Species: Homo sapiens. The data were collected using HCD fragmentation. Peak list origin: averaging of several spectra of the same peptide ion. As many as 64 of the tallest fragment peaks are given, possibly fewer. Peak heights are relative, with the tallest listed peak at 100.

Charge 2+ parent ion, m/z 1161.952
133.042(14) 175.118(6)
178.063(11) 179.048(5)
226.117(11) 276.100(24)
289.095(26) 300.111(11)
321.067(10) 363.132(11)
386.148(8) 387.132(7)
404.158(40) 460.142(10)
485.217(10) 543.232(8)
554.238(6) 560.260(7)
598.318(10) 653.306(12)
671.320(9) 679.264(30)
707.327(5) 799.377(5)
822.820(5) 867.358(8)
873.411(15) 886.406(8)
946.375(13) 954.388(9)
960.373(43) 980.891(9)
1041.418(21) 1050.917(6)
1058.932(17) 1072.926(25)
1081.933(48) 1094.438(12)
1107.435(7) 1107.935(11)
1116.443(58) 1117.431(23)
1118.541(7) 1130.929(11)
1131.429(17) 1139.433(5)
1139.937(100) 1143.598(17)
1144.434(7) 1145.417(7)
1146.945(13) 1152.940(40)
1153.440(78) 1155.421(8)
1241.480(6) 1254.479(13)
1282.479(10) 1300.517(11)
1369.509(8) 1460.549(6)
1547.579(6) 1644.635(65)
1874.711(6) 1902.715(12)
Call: TTC(+57.02)C(+57.02)RPSC(+57.02)C(+57.02)VSSC(+57.02)FRPQC(+57.02) (prob. 99%)
Mods: carbamidomethylation on C3, carbamidomethylation on C4, carbamidomethylation on C8, carbamidomethylation on C9, carbamidomethylation on C13 and carbamidomethylation on C18 | Formula: C88H143N31O31S6 | Share of listed intensity explained: 51% | Protein match: Keratin-associated protein 4-2 (KRTAP4-2, Q9BYR5) | Residues: 73-90 | Protein's organism: Homo sapiens | Stretches of unproven order: T1-C3, C4-R5, C9-V10, P16-Q17
Fragment annotation: imm(C(cam)) at 133.042; y1 at 179.048; int. PQ at 226.117; y2-H2O at 289.095; int. C(+57.02)C(+57.02) at 321.067; b3 at 363.132; y3-H2O at 386.148; y3-NH3 at 387.132; y3 at 404.158; y4-NH3 at 543.232; y4 at 560.260; b5 at 679.264; y5 at 707.327; y13²⁺ at 822.820; y6 at 867.358; y7 at 954.388; b15²⁺ at 960.373; y15²⁺ at 980.891; y8 at 1041.418; b17²⁺ at 1072.926; p-H2O²⁺ at 1152.940; p-NH3²⁺ at 1153.440; a10 at 1254.479; b10 at 1282.479; y10 at 1300.517; b11 at 1369.509; y11 at 1460.549; y12 at 1547.579; y13 at 1644.635; b15-NH3 at 1902.715